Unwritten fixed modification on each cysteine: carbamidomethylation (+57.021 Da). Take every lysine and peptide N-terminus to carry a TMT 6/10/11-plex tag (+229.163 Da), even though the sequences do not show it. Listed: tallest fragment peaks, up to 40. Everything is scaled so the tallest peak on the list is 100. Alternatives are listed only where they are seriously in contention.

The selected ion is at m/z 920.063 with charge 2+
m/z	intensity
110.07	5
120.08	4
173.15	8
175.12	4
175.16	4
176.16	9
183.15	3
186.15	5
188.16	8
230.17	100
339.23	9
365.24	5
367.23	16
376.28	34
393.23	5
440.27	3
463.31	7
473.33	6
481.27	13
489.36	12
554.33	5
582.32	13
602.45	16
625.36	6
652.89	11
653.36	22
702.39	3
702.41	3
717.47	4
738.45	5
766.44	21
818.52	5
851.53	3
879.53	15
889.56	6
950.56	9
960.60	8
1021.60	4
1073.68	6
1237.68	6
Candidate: HNTALLAATDLLK (99%)
Chemical formula: C77[13C]8H145N19[15N]2O23 | Bonds covered: 12 of 12 | Source protein: Ubiquinone biosynthesis monooxygenase COQ6, mitochondrial (Coq6, Q8R1S0) | Protein positions: 427-439 | Taxon: Mus musculus | Neutral mass: 1838.111 Da | Stretches of unproven order: none
Ions assigned:
376.28,y1
489.36,y2
602.45,y3
717.47,y4
818.52,y5
889.56,y6
960.60,y7
1073.68,y8
367.23,b1
481.27,b2
582.32,b3
653.36,b4
766.44,b5
879.53,b6
440.27,b6²⁺
950.56,b7
1021.60,b8
1237.68,b10
339.23,a1
554.33,a3
625.36,a4
738.45,a5
851.53,a6
110.07,immonium H
230.17,whole tag

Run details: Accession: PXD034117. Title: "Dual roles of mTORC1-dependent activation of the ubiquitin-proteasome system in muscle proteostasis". Organism: Mus musculus. Experimental condition: material: skeletal muscle. Protein cleavage by trypsin. Measurements were performed with Q Exactive HF as the instrument.